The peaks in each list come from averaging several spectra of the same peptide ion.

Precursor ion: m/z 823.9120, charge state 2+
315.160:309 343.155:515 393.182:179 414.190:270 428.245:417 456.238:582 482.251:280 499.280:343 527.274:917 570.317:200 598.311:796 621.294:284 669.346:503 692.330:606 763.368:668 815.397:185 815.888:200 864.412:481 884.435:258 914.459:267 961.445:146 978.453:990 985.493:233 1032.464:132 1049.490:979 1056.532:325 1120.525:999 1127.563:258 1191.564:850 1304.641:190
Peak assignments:
* 393.182 = y3
* 621.294 = y5
* 692.330 = y6
* 763.368 = y7
* 864.412 = y8
* 978.453 = y9
* 1049.490 = y10
* 1120.525 = y11
* 1191.564 = y12
* 1304.641 = y13
* 343.155 = b4
* 456.238 = b5
* 527.274 = b6
* 598.311 = b7
* 669.346 = b8
* 884.435 = b10
* 914.459 = y9-CH4SO
* 985.493 = y10-CH4SO
* 1032.464 = y10-NH3
* 1056.532 = y11-CH4SO
* 1127.563 = y12-CH4SO
* 315.160 = a4
* 428.245 = a5
* 499.280 = a6
* 570.317 = a7
Candidate: AGDVLAAANTAAEVAM[Oxidation]R
Confidence: 0.99
Explained intensity: 92%
Backbone bonds with an ion: 10 of 16
Stretches of unproven order: A1-V4, E13-V14, A15-R17

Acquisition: This one is from Zea mays. Peptide fragmentation: CID.